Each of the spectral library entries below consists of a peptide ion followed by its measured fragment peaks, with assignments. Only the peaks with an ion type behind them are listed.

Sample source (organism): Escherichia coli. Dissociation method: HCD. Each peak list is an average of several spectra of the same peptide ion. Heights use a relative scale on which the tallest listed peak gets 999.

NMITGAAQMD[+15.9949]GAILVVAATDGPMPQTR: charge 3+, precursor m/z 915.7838
199.144	50 (int. VV)
213.160	56 (int. LV)
215.139	53 (int. IT)
218.096	172 (a2+)
227.175	39 (int. IL)
246.090	343 (b2+)
270.181	43 (int. VVA)
276.167	89 (y2+)
312.228	45 (int. LVV)
359.175	379 (b3+)
460.222	116 (b4+)
484.252	52 (y4-NH3+)
501.278	601 (y4+)
588.281	110 (b6+)
642.294	55 (b7-NH3+)
659.320	81 (b7+)
729.370	447 (y6+)
769.368	35 (b8-H2O+)
786.392	999 (y7+)
901.417	400 (y8+)
984.465	46 (y9-H2O+)
1002.466	501 (y9+)
1055.492	97 (y10-H2O+)
1073.504	469 (y10+)
1126.535	118 (y11-H2O+)
1144.540	459 (y11+)
1177.498	130 (b12+)
1225.602	92 (y12-H2O+)
1241.629	45 (y25-H2O++)
1243.611	346 (y12+)
1290.586	84 (b13+)
1324.671	55 (y13-H2O+)
1342.679	140 (y13+)
1403.673	32 (b14+)
1437.747	46 (y14-H2O+)
1455.765	113 (y14+)
Posterior probability: 99%